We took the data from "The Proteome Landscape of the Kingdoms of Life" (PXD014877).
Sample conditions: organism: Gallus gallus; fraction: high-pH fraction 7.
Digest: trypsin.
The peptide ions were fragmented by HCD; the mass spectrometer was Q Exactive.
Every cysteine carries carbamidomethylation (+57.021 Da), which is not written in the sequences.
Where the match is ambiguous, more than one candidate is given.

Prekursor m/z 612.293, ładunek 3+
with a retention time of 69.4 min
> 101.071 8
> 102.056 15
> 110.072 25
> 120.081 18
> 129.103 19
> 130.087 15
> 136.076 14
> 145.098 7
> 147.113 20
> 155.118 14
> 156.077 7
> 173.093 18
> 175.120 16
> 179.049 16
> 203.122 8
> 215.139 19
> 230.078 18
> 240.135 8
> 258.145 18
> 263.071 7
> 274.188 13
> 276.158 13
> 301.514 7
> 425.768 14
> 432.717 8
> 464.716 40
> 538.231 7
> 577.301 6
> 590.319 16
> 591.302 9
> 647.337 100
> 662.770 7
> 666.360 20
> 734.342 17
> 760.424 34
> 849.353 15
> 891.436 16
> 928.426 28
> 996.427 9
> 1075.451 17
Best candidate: TAIHTAAM[+15.9949]DM[+15.9949]LGGSGIEK, probability 0.90
PTMs: oxidation on M8 and oxidation on M10
Formula: C75H127N21O28S2
Calculated mass: 1833.8601 Da
Cleavages seen: 8 of 17
From protein: Hydroxysteroid dehydrogenase-like protein 2 (HSDL2, A0A8V0XTZ1)
Protein's organism: Gallus gallus
Observed mass: 1833.857 Da
Annotation:
647.337: y_7
464.716: b_9++
760.424: y_8
928.426: b_9
110.072: H immonium
666.360: b_7
147.113: y_1
129.103: y_1-H2O
173.093: b_2
258.145: y_2-H2O
1075.451: b_10
590.319: y_6
130.087: y_1-NH3
102.056: E immonium
276.158: y_2
145.098: a_2
263.071: int(M[+15.9949]D)
538.231: b_10++
577.301: b_6-H2O